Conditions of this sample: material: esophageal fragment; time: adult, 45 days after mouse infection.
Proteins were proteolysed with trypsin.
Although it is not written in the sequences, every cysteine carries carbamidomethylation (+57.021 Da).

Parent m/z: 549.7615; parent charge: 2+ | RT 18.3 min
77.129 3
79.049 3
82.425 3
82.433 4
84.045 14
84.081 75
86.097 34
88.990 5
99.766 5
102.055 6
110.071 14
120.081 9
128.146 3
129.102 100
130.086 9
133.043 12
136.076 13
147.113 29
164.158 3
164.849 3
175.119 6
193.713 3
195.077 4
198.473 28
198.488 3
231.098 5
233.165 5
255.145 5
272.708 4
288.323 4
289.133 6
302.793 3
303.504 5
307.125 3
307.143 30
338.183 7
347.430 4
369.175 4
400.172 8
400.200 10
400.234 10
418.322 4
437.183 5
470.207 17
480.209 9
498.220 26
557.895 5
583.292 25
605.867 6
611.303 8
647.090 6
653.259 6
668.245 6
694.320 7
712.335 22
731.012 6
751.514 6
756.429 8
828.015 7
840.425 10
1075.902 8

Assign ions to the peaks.
147.113 y1; 307.143 y2; 470.207 y3; 583.292 y4; 712.335 y5; 840.425 y6; 129.102 y1-H2O; 130.086 y1-NH3; 289.133 y2-H2O; 694.320 y5-H2O; 369.175 b3-H2O; 498.220 b4-H2O; 611.303 b5-H2O; 102.055 a1; 231.098 a2; 437.183 internal-IYC; 84.045 immonium E-H2O; 84.081 immonium K-NH3; 86.097 immonium L/I; 133.043 immonium C(cam); 136.076 immonium Y

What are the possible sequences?
EEKEIYCK
Probability: 0.99
Close rivals: none found

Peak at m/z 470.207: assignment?
It is y3 at m/z 470.207: the last 3 residues (YCK), charge 1+.

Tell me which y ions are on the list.
y1, y2, y3, y4, y5 and y6.

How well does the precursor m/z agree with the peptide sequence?
Computed m/z 549.7604, giving +1.9 ppm error.